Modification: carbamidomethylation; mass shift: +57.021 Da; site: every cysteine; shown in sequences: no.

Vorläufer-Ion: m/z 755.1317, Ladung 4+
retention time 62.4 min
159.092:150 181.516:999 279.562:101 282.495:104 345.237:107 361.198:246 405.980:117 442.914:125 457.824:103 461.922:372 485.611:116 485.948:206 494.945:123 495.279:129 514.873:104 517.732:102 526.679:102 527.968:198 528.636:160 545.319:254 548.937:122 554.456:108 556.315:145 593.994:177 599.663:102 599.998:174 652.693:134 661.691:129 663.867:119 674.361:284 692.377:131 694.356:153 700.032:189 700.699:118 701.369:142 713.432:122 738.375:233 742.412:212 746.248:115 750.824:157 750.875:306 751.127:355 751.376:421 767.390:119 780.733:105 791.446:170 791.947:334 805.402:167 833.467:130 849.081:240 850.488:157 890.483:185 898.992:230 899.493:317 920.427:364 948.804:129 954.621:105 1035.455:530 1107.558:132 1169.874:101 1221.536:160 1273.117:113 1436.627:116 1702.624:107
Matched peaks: 159.09: Imm-W, 361.20: y2, 442.91: b12^3+, 461.92: b13^3+, 494.95: b14^3+, 495.28: b14^3+ isotope, 527.97: b15^3+, 545.32: y4, 599.66: b17^3+, 600.00: b17^3+ isotope, 661.69: b18^3+, 663.87: b12^2+, 674.36: y5, 692.38: b13^2+, 700.03: b19^3+, 713.43: b7, 738.38: b20^3+, 750.88: parent-NH3^4+, 751.13: parent-NH3^4+ isotope, 751.38: parent-NH3^4+ 2nd isotope, 791.45: b15^2+, 805.40: y6, 833.47: b8-NH3, 850.49: b8, 890.48: b17-NH3^2+, 898.99: b17^2+, 899.49: b17^2+ isotope, 920.43: y7, 1035.46: y8, 1221.54: y9, 1436.63: y11
Top candidate: RGVLSLSHPIEHGVVTNWDDMEAIWR (confidence 99%)
Explained intensity: 55% | Taxon: Chlamydomonas reinhardtii | Residues the ladder does not order: R1-S7, P9-H12, T16-N17, A23-I24, W25-R26

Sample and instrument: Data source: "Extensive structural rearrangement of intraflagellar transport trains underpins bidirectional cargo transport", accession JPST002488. The sample is from Chlamydomonas reinhardtii. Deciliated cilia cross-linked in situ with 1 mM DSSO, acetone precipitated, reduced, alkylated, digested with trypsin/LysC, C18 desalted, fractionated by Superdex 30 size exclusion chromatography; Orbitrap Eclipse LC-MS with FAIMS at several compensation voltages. Experimental condition: strain: CC-4422 (dhc1b-3, mt+); genotype: dhc1b-3 temperature-sensitive dynein-2 heavy chain mutant; material: cilia; treatment: 34 °C for 10 hours, in situ DSSO cross-linking; medium: Tris-acetate-phosphate (TAP); extract: DSSO cross-linked peptides, size exclusion chromatography fraction; fraction: SEC C4. The protease here was trypsin. Tandem mass spectra were obtained on Orbitrap Eclipse.